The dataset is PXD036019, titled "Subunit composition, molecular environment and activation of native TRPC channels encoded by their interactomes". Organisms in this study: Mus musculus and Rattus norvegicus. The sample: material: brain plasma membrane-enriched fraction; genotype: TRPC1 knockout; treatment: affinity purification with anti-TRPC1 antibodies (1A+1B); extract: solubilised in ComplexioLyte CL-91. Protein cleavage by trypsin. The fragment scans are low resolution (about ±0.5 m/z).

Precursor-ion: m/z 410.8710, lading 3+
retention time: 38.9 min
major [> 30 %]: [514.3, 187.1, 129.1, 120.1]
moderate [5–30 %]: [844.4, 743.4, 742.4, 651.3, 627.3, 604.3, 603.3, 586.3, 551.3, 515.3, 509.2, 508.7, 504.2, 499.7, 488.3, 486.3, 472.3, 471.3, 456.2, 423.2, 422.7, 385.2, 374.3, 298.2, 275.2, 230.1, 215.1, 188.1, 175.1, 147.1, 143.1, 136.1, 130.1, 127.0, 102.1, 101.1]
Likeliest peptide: EQDDGALQVQK (0.55) or QQELQPSGESK (0.10)
Observed mass: 1229.591 Da
Assignments for the leading candidate: 129.1 -> y1-18 | 147.1 -> y1 | 187.1 -> b3^2 | 230.1 -> a2 | 275.2 -> y2 | 374.3 -> y3 | 488.3 -> b4 | 551.3 -> y10^2 | 743.4 -> y7